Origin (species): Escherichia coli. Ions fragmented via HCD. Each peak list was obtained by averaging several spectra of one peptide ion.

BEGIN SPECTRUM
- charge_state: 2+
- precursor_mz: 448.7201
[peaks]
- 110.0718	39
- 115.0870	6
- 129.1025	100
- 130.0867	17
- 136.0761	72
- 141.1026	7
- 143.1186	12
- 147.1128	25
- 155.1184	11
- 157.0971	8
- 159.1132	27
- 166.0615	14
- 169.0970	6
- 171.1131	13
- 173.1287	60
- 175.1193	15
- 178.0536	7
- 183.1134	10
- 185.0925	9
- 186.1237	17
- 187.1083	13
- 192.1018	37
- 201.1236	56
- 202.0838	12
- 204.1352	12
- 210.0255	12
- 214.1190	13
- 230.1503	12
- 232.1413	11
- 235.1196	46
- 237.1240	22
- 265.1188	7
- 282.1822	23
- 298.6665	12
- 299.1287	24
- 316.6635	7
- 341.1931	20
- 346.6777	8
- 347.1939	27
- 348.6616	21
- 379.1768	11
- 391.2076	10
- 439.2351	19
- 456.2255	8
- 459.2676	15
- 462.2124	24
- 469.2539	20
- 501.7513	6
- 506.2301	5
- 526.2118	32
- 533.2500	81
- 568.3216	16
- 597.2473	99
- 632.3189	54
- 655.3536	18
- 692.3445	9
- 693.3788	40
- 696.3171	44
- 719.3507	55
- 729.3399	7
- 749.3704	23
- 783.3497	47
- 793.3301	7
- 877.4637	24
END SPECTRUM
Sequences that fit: {"LSVAM(ox)M(ox)GR": "high"}
Mods: oxidation on M5 and oxidation on M6
Theoretical neutral mass: 895.4256 Da
Intensity explained: 44%
Bonds covered: 7 of 7
From protein: Glucose-1-phosphate thymidylyltransferase 1 (rfbA, P37744)
Protein positions: 213-220
Peak annotations: y1+ 175.1193, y2+ 232.1413, y3+ 379.1768, y4+ 526.2118, y5+ 597.2473, y5++ 299.1287, y6+ 696.3171, y6++ 348.6616, y7+ 783.3497, b2+ 201.1236, y4-CH4SO+ 462.2124, y5-CH4SO+ 533.2500, y6-CH4SO+ 632.3189, y6-CH4SO++ 316.6635, y7-CH4SO+ 719.3507, b2-H2O+ 183.1134, b3-H2O+ 282.1822, a2+ 173.1287